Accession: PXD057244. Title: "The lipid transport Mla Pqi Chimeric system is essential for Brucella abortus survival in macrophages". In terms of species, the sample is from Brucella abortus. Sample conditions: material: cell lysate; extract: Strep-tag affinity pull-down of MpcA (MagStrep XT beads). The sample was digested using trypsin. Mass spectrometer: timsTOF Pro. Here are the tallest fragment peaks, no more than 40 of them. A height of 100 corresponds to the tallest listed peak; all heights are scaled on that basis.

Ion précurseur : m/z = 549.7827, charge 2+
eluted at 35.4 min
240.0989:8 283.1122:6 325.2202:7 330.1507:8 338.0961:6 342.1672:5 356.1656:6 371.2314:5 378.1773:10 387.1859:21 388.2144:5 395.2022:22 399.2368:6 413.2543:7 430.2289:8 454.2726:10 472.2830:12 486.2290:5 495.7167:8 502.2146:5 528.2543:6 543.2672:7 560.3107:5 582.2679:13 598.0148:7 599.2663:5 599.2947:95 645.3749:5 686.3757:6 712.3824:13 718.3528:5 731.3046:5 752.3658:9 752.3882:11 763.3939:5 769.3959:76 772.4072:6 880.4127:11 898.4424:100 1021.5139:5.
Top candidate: SLEGIGFGYR
Reliability: secure
Molecular formula: C50H75N13O15 | Mass error: +0.3 ppm | Intensity explained: 63% | Protein's organism: Brucella abortus | Measured neutral mass: 1097.551 Da | Order not fixed by the main ion series: S1-L2, G6-F7, G8-R10
Explained peaks:
240.0989:8 [unassigned] 283.1122:6 [unassigned] 325.2202:7 [unassigned] 330.1507:8 [unassigned] 338.0961:6 [unassigned] 342.1672:5 [unassigned] 356.1656:6 [unassigned] 371.2314:5 [unassigned] 378.1773:10 [y3-17] 387.1859:21 [b4] 388.2144:5 [unassigned] 395.2022:22 [y3] 399.2368:6 [unassigned] 413.2543:7 [unassigned] 430.2289:8 [unassigned] 454.2726:10 [unassigned] 472.2830:12 [unassigned] 486.2290:5 [unassigned] 495.7167:8 [unassigned] 502.2146:5 [unassigned] 528.2543:6 [unassigned] 543.2672:7 [unassigned] 560.3107:5 [unassigned] 582.2679:13 [y5-17] 598.0148:7 [unassigned] 599.2663:5 [unassigned] 599.2947:95 [y5] 645.3749:5 [unassigned] 686.3757:6 [unassigned] 712.3824:13 [y6] 718.3528:5 [unassigned] 731.3046:5 [unassigned] 752.3658:9 [y7-17] 752.3882:11 [unassigned] 763.3939:5 [unassigned] 769.3959:76 [y7] 772.4072:6 [unassigned] 880.4127:11 [unassigned] 898.4424:100 [y8] 1021.5139:5 [unassigned].